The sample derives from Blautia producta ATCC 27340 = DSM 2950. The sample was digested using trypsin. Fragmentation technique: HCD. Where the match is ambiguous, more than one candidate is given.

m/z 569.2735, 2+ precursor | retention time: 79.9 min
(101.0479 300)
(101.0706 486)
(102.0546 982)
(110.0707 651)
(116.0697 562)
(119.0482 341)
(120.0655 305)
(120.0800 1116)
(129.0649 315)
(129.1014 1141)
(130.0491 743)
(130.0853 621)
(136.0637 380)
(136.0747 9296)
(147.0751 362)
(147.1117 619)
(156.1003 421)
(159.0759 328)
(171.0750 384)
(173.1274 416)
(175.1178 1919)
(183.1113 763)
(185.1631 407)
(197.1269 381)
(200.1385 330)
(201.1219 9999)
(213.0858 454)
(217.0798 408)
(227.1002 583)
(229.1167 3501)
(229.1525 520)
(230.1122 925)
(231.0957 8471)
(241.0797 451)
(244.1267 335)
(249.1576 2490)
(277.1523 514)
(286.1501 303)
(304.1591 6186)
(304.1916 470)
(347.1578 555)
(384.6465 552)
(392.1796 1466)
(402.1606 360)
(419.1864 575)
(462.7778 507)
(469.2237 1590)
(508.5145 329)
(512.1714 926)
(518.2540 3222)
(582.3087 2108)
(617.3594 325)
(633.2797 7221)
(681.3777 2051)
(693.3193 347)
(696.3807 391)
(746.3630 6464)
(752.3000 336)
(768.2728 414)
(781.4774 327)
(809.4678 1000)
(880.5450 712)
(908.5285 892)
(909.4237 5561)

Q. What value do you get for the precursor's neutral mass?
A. (m/z − 1.00728) × 2 = 1136.532 Da.

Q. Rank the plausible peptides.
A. DLYLDVDER (99%)

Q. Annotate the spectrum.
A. {"y1 +R": 175.1178, "y2 +E": 304.1591, "y3 +D": 419.1864, "y4 +V": 518.2540, "y5 +D": 633.2797, "y6 +L": 746.3630, "y7 +Y": 909.4237, "b2 +DL": 229.1167, "b3 +Y": 392.1796, "y2-H2O": 286.1501, "y3-NH3": 402.1606, "a2": 201.1219, "internal-LY-CO": 249.1576, "internal-LY": 277.1523, "imm(E)": 102.0546, "imm(Y)": 136.0747}

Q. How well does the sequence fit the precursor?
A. The computed m/z is 569.2748; the error is therefore -2.2 ppm.